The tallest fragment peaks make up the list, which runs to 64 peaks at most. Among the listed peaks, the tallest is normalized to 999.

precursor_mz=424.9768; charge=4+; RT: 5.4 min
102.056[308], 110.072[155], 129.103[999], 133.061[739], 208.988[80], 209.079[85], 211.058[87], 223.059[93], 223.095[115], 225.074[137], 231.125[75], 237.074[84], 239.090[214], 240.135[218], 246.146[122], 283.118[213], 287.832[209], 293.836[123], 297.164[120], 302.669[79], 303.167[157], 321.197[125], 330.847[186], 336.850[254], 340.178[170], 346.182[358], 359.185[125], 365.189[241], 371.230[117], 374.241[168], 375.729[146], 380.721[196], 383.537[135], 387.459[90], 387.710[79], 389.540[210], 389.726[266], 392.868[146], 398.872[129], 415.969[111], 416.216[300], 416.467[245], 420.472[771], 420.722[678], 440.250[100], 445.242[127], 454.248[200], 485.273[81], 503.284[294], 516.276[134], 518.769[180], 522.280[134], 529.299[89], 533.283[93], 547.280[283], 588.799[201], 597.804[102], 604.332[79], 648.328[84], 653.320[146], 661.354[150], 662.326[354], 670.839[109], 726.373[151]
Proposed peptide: ARERKHEEGTEKLN, near certain
Monoisotopic mass: 1695.8652 Da
Intensity explained: 58%
Bond coverage: 9 of 13
Taxon: Mus musculus
Measured neutral mass: 1695.878 Da
Order not shown by the fragments: A1-K5
Ion assignments:
- 420.472: parent-H2O 4+
- 133.061: y1
- 420.722: parent-NH3 4+
- 346.182: b8 3+
- 662.326: b11 2+
- 102.056: immonium E
- 416.216: internal-GTEK
- 503.284: y4
- 547.280: b9 2+
- 389.726: b6 2+
- 365.189: b9 3+
- 588.799: b10-H2O 2+
- 454.248: b7 2+
- 380.721: b6-H2O 2+
- 518.769: b8 2+
- 374.241: y3
- 303.167: b7 3+
- 110.072: immonium H
- 726.373: b12 2+
- 661.354: y6
- 653.320: b11-H2O 2+
- 522.280: b13 3+
- 398.872: b10 3+
- 445.242: b7-H2O 2+
- 321.197: b5 2+
- 246.146: y2
- 371.230: internal-EKL
- 597.804: b10 2+
- 485.273: y4-H2O
- 604.332: y5
- 302.669: y5 2+

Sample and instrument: Sample: Mus musculus. Conditions of this sample: material: brain; strain: C57BL/KS; genotype: Lepr db/+; health: lean control; time: age 15 weeks. Measurement was carried out with no protease digestion. Fragmentation mode: HCD.